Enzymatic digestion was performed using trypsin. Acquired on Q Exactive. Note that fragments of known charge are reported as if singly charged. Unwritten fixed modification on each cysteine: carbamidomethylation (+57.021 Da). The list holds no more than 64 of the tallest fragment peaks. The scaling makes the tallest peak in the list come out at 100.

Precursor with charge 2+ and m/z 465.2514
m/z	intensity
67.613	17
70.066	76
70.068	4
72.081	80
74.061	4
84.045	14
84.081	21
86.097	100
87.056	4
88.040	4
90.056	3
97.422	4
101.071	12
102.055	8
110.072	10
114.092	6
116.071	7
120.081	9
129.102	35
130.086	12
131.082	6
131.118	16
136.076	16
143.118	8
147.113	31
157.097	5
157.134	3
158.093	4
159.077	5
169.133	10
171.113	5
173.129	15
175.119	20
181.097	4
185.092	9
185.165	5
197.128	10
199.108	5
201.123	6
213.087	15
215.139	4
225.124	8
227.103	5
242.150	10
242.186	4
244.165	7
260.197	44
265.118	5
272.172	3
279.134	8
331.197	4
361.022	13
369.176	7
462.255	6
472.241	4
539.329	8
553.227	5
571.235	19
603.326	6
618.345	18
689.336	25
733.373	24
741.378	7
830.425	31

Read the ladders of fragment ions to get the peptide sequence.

The precursor's neutral mass is 928.488 Da, given m/z 465.2514 and charge 2+.

y series read C-terminus first; origin at water plus a proton (19.018):
y1 147.113: +128.095 = K
y2 260.197: +113.084 = L/I
y4 462.255: +202.058 = a gap that may be A + M, or D + S (this step gives no order)
y? 618.345: +156.090 = a gap that may be R, or G + V (this step gives no order)
y? 733.373: +115.028 = D
y? 830.425: +97.052 = P
Step from the final y ion to the whole peptide (MH+): 99.07 = V

b series, read from the N-terminus, beginning at a proton (1.007):
b2 197.128: +196.121 = a gap that may be P + V (this step gives no order)
b4 369.176: +172.048 = a gap that may be D + G (this step gives no order)

Between the cleavages of b 369.176 and y 618.345, by the precursor mass: 57.02 = G
Between the cleavages of b 369.176 and y 462.255, by the precursor mass: 99.07 = V

Together the steps give VPDGV<202.058>LK, with each open stretch written as its mass. L = Leu or Ile.

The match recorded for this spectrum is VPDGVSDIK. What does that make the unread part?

- SD: calculated 202.059, observed 202.058
Peptide mass: 928.487 Da (calculated).

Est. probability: 99%
Ions assigned: 147.113 -> y1 | 260.197 -> y2 | 462.255 -> y4 | 618.345 -> y6 | 733.373 -> y7 | 830.425 -> y8 | 197.128 -> b2 | 369.176 -> b4 | 129.102 -> y1-H2O | 130.086 -> y1-NH3 | 242.186 -> y2-H2O | 169.133 -> a2 | 157.097 -> int. GV | 185.092 -> int. PD-CO | 213.087 -> int. PD | 571.235 -> int. PDGVSD | 70.066 -> P immonium | 72.081 -> V immonium | 84.081 -> K-NH3 immonium | 86.097 -> L/I immonium | 88.040 -> D immonium